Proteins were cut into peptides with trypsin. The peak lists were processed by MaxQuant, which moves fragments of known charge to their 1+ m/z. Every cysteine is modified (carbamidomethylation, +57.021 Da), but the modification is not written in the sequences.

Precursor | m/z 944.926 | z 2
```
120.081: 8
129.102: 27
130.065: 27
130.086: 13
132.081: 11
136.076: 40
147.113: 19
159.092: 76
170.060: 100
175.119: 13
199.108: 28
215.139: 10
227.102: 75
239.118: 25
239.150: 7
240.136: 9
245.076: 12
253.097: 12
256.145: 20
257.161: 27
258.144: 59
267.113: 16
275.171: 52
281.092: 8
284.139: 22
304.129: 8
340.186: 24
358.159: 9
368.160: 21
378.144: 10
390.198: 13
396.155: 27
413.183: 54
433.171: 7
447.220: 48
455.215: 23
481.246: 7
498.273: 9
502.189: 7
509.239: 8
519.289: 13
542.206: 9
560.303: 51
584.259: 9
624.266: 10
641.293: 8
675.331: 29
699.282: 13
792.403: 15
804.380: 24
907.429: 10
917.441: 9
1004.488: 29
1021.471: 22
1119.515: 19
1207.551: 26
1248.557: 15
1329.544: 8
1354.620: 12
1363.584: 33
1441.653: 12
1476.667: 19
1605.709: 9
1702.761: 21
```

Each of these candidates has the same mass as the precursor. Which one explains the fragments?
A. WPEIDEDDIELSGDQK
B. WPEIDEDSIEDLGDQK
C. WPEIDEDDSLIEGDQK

B
How many b and y ions does each candidate match? 14 for A, 18 for B and 14 for C.

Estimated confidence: 99%
Interpreted peaks: y1-H2O (129.102), y1-NH3 (130.086), y1 (147.113), immonium W (159.092), internal PE-CO (199.108), internal PE (227.102), internal DE (245.076), a2 (256.145), y2-H2O (257.161), y2-NH3 (258.144), y2 (275.171), b2 (284.139), internal PEI (340.186), internal EID (358.159), y3 (390.198), b3 (413.183), y4 (447.220), internal PEID (455.215), y5 (560.303), internal PEIDE (584.259), b5 (641.293), y6 (675.331), internal PEIDED (699.282), y7 (804.380), y9 (1004.488), y10 (1119.515), y11 (1248.557), b11 (1329.544), y12 (1363.584), y13 (1476.667), y14 (1605.709), y15 (1702.761)